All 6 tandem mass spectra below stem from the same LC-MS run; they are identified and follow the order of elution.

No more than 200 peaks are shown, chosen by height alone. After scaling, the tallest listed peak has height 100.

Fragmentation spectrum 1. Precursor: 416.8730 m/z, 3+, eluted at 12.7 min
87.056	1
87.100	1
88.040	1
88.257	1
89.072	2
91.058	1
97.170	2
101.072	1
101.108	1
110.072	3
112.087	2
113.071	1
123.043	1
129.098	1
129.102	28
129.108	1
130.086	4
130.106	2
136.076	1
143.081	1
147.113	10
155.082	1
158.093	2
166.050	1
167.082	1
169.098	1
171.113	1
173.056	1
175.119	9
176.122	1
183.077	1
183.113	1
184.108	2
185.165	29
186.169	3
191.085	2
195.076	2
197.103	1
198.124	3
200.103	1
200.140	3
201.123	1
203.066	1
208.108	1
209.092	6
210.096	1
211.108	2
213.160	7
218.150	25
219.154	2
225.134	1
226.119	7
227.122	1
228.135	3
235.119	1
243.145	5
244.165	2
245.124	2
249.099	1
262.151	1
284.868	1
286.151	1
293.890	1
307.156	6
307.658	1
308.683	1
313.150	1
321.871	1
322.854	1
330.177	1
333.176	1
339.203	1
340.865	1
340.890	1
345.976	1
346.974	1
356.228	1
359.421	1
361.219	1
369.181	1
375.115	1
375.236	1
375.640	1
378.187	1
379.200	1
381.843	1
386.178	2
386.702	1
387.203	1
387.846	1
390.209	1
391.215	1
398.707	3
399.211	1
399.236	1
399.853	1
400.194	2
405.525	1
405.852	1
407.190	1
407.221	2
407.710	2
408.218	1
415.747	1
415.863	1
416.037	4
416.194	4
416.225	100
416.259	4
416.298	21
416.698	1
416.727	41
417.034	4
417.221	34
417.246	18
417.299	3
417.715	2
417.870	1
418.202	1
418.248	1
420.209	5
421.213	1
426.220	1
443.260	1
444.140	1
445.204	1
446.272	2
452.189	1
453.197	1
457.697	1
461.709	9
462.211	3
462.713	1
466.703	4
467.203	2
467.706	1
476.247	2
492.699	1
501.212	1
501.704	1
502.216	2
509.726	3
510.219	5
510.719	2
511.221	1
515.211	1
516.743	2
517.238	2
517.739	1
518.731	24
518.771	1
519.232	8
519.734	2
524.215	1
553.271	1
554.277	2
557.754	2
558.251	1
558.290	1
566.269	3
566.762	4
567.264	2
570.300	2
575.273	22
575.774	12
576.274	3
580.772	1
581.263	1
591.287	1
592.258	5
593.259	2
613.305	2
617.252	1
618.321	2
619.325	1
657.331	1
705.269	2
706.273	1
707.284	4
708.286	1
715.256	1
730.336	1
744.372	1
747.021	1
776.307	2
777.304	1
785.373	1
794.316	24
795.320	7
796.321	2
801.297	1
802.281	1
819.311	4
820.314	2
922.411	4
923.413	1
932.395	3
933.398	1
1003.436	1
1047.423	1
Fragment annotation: 87.06: imm N, 88.04: imm D, 101.11: imm K, 129.10: y1-18, 130.09: y1-17, 130.11: y1-18 13C, 147.11: y1, 173.06: internal-DG, 185.17: a2, 186.17: a2 13C, 200.14: y2-18, 201.12: y2-17, 203.07: internal-SD, 213.16: b2, 218.15: y2, 219.15: y2 13C, 228.14: internal-LN, 243.15: internal-NK, 330.18: internal-NKS, 333.18: y3, 356.23: internal-LNK, 375.12: internal-SDGD, 420.21: y4, 421.21: y4 13C, 443.26: internal-LNKS, 445.20: internal-NKSD, 453.20: y9-17(2+), 461.71: y9(2+), 462.21: y9(2+) 13C, 462.71: y9(2+) 13C2, 509.73: y10-18(2+), 510.22: y10-17(2+), 510.72: y10-17(2+) 13C, 511.22: y10-17(2+) 13C2, 518.73: y10(2+), 519.23: y10(2+) 13C, 519.73: y10(2+) 13C2, 566.27: y11-18(2+), 566.76: y11-17(2+), 567.26: y11-17(2+) 13C, 575.27: y11(2+), 575.77: y11(2+) 13C, 576.27: y11(2+) 13C2, 592.26: y6, 593.26: y6 13C, 707.28: y7, 708.29: y7 13C, 776.31: y8-18, 777.30: y8-18 13C, 794.32: y8, 795.32: y8 13C, 796.32: y8 13C2, 922.41: y9, 923.41: y9 13C
Best hit: VLNKSDGDSDAK
Estimated confidence: 0.99
Close rivals: none found
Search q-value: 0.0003
Order not shown by the fragments: G7-D8

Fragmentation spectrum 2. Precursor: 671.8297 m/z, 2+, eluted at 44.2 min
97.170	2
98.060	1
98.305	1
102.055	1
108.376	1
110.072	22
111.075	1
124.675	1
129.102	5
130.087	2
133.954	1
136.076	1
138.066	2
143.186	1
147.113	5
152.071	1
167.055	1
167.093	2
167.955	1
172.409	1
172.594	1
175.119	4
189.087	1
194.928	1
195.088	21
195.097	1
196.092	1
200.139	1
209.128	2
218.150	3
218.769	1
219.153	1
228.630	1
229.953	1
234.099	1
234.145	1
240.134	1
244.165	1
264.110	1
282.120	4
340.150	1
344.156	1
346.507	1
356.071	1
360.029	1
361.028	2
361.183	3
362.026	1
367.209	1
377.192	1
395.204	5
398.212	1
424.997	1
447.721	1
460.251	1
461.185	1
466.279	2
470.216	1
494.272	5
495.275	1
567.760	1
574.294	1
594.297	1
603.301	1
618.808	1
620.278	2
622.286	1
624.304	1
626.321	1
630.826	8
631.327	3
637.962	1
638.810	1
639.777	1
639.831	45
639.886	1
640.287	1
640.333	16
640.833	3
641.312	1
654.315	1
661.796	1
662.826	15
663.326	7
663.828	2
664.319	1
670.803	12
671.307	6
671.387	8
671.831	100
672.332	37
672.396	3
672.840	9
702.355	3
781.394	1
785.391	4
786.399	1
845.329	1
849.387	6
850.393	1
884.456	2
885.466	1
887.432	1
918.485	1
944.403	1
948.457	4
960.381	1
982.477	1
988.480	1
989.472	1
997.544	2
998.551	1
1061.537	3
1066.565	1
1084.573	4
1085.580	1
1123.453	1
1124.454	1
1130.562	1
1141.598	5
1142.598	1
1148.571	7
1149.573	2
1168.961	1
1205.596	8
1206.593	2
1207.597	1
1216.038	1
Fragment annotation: 102.06: imm E, 110.07: imm H, 111.08: imm H 13C, 167.09: a2, 175.12: y1, 195.09: b2, 196.09: b2 13C, 264.11: b3-18, 282.12: b3, 344.16: y3-17, 361.18: y3, 367.21: a4, 377.19: b4-18, 395.20: b4, 460.25: y4, 466.28: a5, 494.27: b5, 495.28: b5 13C, 574.29: y5, 594.30: y11-18(2+), 603.30: y11(2+), 639.83: precursor-64(2+), 640.33: precursor-64(2+) 13C, 640.83: precursor-64(2+) 13C2, 641.31: b6, 662.83: precursor-18(2+), 663.33: precursor-18(2+) 13C, 663.83: precursor-18(2+) 13C2, 671.83: precursor(2+), 672.33: precursor(2+) 13C, 672.84: precursor(2+) 13C2, 702.36: y6, 785.39: y7-64, 786.40: y7-64 13C, 849.39: y7, 850.39: y7 13C, 884.46: y8-64, 885.47: y8-64 13C, 918.49: b9-64, 948.46: y8, 982.48: b9, 997.54: y9-64, 998.55: y9-64 13C, 1061.54: y9, 1084.57: y10-64, 1085.58: y10-64 13C, 1130.56: y10-18, 1141.60: y11-64, 1142.60: y11-64 13C, 1148.57: y10, 1149.57: y10 13C, 1205.60: y11, 1206.59: y11 13C, 1207.60: y11 13C2
Best hit: HGSLVM(ox)QNVGER
Estimated confidence: 0.99
Close rivals: none found
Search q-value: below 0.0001
Order not shown by the fragments: G10-E11

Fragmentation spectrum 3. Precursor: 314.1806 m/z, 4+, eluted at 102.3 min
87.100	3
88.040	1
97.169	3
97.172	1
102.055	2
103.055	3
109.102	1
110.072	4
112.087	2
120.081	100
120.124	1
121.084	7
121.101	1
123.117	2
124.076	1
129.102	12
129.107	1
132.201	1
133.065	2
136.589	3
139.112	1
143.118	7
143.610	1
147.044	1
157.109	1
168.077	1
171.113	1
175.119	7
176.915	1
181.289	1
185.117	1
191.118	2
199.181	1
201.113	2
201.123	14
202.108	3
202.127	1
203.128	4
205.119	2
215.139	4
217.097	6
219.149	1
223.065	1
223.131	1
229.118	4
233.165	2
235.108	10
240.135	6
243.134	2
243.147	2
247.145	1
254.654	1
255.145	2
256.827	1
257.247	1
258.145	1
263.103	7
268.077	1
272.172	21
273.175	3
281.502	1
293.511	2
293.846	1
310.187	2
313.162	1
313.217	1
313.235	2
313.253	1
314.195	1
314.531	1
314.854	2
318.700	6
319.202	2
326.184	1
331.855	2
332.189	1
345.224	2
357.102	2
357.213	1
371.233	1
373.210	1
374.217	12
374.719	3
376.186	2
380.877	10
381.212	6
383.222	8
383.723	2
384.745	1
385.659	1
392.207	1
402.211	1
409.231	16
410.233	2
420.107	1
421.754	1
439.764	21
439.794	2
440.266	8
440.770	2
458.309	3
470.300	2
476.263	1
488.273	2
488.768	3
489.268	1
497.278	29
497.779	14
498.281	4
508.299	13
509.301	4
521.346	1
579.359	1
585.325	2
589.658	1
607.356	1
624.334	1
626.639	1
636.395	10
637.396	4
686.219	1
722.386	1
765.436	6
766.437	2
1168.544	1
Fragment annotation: 88.04: imm D, 102.06: imm E, 110.07: imm H, 112.09: imm R-17, 120.08: imm F, 121.08: imm F 13C, 136.59: y2(2+), 157.11: y1-18, 175.12: y1, 201.12: internal-DL-28, 202.13: internal-DL-28 13C, 205.12: y3(2+), 215.14: internal-LE-28, 229.12: internal-DL, 233.17: a2, 235.11: internal-FD-28, 240.14: internal-EK-18, 243.13: internal-LE, 243.15: b2-18, 254.65: y4(2+), 255.15: y2-17, 258.15: internal-EK, 263.10: internal-FD, 272.17: y2, 273.18: y2 13C, 293.51: y7(3+), 293.85: y7(3+) 13C, 310.19: y5-17(2+), 318.70: y5(2+), 319.20: y5(2+) 13C, 331.86: y8(3+), 332.19: y8(3+) 13C, 357.21: internal-EKV, 374.22: y6-18(2+), 374.72: y6-18(2+) 13C, 376.19: b3, 380.88: y9(3+), 381.21: y9(3+) 13C, 383.22: y6(2+), 383.72: y6(2+) 13C, 392.21: y3-17, 409.23: y3, 410.23: y3 13C, 439.76: y7(2+), 440.27: y7(2+) 13C, 440.77: y7(2+) 13C2, 470.30: internal-LEKV, 488.27: y8-18(2+), 488.77: y8-17(2+), 489.27: y8-17(2+) 13C, 497.28: y8(2+), 497.78: y8(2+) 13C, 498.28: y8(2+) 13C2, 508.30: y4, 509.30: y4 13C, 636.40: y5, 637.40: y5 13C, 765.44: y6, 766.44: y6 13C
Best hit: LFDLEKVHPR
Estimated confidence: 0.99
Close rivals: none found
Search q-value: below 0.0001
Order not shown by the fragments: none

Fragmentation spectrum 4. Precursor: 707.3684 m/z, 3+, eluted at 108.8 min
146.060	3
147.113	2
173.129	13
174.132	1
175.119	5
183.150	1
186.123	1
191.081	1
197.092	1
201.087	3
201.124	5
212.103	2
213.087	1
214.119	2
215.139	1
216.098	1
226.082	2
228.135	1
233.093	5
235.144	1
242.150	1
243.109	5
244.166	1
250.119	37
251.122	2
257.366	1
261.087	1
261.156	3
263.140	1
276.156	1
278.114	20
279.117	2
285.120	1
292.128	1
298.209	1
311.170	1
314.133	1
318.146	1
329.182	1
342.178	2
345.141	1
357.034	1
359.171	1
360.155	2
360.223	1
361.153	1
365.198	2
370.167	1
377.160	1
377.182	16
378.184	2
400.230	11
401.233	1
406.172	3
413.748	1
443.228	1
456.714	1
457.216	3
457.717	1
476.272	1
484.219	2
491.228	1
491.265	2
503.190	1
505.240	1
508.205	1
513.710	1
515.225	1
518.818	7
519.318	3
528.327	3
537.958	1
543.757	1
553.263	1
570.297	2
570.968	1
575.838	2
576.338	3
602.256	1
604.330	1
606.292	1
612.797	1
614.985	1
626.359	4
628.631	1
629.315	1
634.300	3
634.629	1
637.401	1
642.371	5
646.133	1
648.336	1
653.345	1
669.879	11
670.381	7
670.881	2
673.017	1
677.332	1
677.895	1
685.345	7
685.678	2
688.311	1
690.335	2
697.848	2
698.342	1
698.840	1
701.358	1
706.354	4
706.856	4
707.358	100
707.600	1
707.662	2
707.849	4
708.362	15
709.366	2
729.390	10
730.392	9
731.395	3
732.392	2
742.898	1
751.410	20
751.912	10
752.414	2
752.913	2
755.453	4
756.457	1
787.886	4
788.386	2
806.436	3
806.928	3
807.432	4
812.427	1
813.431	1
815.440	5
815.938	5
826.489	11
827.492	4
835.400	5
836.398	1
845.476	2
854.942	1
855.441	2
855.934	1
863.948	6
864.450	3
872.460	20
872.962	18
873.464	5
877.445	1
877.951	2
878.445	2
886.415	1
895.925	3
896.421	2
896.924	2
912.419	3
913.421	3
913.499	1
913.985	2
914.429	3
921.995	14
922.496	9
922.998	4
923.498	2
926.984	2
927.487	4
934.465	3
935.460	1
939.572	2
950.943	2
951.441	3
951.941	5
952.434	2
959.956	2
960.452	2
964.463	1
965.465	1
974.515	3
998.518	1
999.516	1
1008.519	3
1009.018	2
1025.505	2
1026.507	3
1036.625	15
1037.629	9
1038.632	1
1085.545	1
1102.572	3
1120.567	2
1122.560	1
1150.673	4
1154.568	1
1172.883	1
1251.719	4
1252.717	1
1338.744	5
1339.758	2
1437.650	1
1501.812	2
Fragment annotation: 175.12: y1, 186.12: internal-VN-28, 212.10: internal-NP, 214.12: internal-VN, 216.10: internal-TN, 228.14: internal-LN, 235.14: internal-YV-28, 243.11: internal-NQ, 250.12: a2, 251.12: a2 13C, 261.09: b2-17, 263.14: internal-YV, 278.11: b2, 279.12: b2 13C, 292.13: internal-QY, 342.18: internal-VNQ, 359.17: b3-18, 360.16: b3-17, 377.18: b3, 378.18: b3 13C, 400.23: y3, 401.23: y3 13C, 406.17: internal-NQY, 413.75: y7(2+), 491.23: b4, 505.24: internal-YVNQ, 518.82: y9(2+), 519.32: y9(2+) 13C, 528.33: y4, 575.84: y10(2+), 576.34: y10(2+) 13C, 602.26: b5-17, 626.36: y11(2+), 637.40: internal-PIALNK, 642.37: y5, 669.88: y12(2+), 670.38: y12(2+) 13C, 670.88: y12(2+) 13C2, 701.36: precursor-18(3+), 742.90: y13-17(2+), 751.41: y13(2+), 751.91: y13(2+) 13C, 752.41: y13(2+) 13C2, 752.91: y13(2+) 13C3, 755.45: y6, 756.46: y6 13C, 806.44: y14-18(2+), 815.44: y14(2+), 815.94: y14(2+) 13C, 826.49: y7, 827.49: y7 13C, 863.95: y15-17(2+), 864.45: y15-17(2+) 13C, 872.46: y15(2+), 872.96: y15(2+) 13C, 873.46: y15(2+) 13C2, 922.00: y16(2+), 922.50: y16(2+) 13C, 923.00: y16(2+) 13C2, 923.50: y16(2+) 13C3, 939.57: y8, 1036.63: y9, 1037.63: y9 13C, 1038.63: y9 13C2, 1150.67: y10, 1251.72: y11, 1252.72: y11 13C, 1338.74: y12, 1339.76: y12 13C, 1501.81: y13
Best hit: NYVNQYSTNPIALNKPQR
Estimated confidence: 0.99
Close rivals: none found
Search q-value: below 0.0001
Order not shown by the fragments: N1-Y2, P16-Q17
Another precursor seems to contribute: TVQTDYPGHSVVGTADMVGGK (3+, m/z 707.01): 147.11: y1, 201.12: b2, 261.16: y3, 329.18: b3, 360.22: y4, 491.27: y5, 606.29: y6, 677.33: y7, 835.40: y9, 934.47: y10, 1120.57: y12

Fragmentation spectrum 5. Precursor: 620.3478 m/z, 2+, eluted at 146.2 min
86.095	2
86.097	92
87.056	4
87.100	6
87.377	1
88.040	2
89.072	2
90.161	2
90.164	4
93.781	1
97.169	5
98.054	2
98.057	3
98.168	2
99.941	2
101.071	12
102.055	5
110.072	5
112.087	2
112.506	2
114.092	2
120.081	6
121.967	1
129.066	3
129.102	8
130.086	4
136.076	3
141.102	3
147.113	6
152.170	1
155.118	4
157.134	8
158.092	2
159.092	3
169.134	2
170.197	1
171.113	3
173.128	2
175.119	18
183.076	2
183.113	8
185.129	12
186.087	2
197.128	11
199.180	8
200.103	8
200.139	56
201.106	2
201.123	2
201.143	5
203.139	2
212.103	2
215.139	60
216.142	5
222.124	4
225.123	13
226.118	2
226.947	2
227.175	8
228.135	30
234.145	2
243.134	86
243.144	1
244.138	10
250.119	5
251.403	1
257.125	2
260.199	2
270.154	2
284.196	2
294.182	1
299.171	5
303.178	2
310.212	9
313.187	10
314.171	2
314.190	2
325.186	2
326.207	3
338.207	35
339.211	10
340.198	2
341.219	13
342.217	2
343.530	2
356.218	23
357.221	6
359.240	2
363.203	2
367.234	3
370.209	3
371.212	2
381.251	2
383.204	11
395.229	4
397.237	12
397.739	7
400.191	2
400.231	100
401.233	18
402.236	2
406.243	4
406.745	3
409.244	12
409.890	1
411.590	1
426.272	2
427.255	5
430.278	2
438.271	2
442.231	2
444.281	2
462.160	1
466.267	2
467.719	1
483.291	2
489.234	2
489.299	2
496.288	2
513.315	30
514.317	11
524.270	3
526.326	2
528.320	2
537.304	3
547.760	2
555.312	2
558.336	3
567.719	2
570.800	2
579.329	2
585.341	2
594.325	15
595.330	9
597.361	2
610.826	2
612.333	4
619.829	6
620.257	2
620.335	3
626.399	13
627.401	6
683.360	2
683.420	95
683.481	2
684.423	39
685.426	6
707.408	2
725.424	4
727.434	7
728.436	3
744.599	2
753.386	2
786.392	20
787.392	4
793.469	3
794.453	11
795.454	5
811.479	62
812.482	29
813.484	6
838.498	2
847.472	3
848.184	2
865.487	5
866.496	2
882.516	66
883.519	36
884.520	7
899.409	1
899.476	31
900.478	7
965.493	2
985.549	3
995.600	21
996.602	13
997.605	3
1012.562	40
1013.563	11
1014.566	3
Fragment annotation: 86.10: imm L/I, 87.06: a1, 87.10: imm L/I 13C, 101.07: imm Q, 112.09: imm R-17, 158.09: y1-17, 175.12: y1, 200.14: a2, 201.14: a2 13C, 228.14: b2, 341.22: b3, 342.22: y3-17, 359.24: y3, 430.28: y4, 558.34: y5, 786.39: y6, 787.39: y6 13C, 899.48: y7, 900.48: y7 13C, 1012.56: y8, 1013.56: y8 13C, 1014.57: y8 13C2
Best hit: NIIIC(nem)QAAIR
Estimated confidence: 0.99
Close rivals: none found
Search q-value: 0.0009
Order not shown by the fragments: N1-I2, A8-I9
Another precursor seems to contribute: ELLAQGLLPQR (2+, m/z 619.37): 243.13: b2, 303.18: y2, 356.22: b3, 400.23: y3, 427.26: b4, 513.32: y4, 555.31: b5, 612.33: b6, 626.40: y5, 683.42: y6, 725.42: b7, 811.48: y7, 882.52: y8, 995.60: y9

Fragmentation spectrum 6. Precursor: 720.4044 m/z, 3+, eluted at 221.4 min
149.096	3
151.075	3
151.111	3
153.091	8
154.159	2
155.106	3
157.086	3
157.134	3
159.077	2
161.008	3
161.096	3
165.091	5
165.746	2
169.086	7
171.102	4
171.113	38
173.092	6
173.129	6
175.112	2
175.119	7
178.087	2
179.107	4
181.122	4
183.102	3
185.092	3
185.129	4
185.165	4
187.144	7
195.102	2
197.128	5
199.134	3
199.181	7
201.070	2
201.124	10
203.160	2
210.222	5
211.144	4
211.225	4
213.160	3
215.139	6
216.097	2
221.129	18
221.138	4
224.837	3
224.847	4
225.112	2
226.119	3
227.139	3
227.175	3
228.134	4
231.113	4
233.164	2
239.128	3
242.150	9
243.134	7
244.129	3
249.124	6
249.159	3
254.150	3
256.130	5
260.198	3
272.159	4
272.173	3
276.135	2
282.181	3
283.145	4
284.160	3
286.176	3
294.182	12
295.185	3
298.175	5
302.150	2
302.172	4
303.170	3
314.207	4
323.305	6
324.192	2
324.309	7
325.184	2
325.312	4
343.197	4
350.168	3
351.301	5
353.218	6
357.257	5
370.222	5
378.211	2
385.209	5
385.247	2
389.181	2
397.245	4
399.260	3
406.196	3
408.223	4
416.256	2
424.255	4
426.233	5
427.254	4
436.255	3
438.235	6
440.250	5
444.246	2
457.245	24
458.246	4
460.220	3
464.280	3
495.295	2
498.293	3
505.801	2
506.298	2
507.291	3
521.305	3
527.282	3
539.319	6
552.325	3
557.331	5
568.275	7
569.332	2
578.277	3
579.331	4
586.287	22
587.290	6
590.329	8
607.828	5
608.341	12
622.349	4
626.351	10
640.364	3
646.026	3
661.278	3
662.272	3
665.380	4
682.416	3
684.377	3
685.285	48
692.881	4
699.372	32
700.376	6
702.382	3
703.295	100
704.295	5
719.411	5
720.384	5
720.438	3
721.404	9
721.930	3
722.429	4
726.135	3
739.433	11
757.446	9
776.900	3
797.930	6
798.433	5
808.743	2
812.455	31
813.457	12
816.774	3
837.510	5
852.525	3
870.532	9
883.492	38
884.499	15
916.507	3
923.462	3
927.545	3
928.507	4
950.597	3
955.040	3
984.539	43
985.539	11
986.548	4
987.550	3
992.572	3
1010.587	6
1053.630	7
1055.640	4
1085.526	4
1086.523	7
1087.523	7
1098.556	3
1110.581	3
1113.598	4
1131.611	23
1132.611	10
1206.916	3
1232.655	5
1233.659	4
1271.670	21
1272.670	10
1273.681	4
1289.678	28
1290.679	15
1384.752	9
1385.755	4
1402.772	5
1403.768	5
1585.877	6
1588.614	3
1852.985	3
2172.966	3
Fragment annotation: 157.13: internal-AL-28, 159.08: internal-GT, 171.11: b2, 173.09: internal-AT, 173.13: internal-LS-28, 185.13: internal-AL, 187.14: internal-TL-28, 197.13: internal-TL-18, 199.18: internal-LL-28, 201.12: internal-LS, 215.14: internal-TL, 221.13: internal-TF-28, 226.12: internal-AAT-18, 227.18: internal-LL, 231.11: internal-TF-18, 242.15: b3, 243.13: internal-IE, 244.13: internal-AAT, 249.12: internal-TF, 254.15: internal-LGT-18, 272.16: internal-LGT, 284.16: internal-TLS-18, 286.18: internal-TAL, 294.18: y2, 295.19: y2 13C, 302.17: internal-TLS, 314.21: internal-LSL, 325.18: b4-18, 343.20: b4, 385.25: internal-LLGT, 399.26: internal-TALI, 406.20: internal-IEY, 426.23: b5-18, 427.25: internal-ALIE, 444.25: b5, 457.25: y3, 458.25: y3 13C, 539.32: b6-18, 557.33: b6, 568.28: y4-18, 586.29: y4, 587.29: y4 13C, 607.83: y10-18(2+), 626.35: b7-18, 692.88: y12-18(2+), 699.37: y5, 700.38: y5 13C, 739.43: b8-18, 757.45: b8, 812.46: y6, 813.46: y6 13C, 852.53: b9-18, 870.53: b9, 883.49: y7, 884.50: y7 13C, 927.55: b10, 984.54: y8, 985.54: y8 13C, 986.55: y8 13C2, 987.55: y8 13C3, 1010.59: b11-18, 1113.60: y9-18, 1131.61: y9, 1132.61: y9 13C, 1232.66: y10, 1233.66: y10 13C, 1271.67: y11-18, 1272.67: y11-18 13C, 1273.68: y11-18 13C2, 1289.68: y11, 1290.68: y11 13C, 1384.75: y12-18, 1385.76: y12-18 13C, 1402.77: y12, 1403.77: y12 13C
Best hit: VAATTLSLLGTFTALIEYFK
Estimated confidence: 0.99
Close rivals: none found
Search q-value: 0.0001
Order not shown by the fragments: V1-A2, S7-L8, F19-K20

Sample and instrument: Organism(s): Drosophila melanogaster. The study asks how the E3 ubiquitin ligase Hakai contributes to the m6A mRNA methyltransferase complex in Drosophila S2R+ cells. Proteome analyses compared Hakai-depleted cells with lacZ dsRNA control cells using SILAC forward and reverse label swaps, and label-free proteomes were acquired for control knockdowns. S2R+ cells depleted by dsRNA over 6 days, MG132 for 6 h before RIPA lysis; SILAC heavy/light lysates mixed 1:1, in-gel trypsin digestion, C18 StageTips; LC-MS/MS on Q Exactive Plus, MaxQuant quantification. The protease here was trypsin. Run on Q Exactive Plus, fragmented with HCD.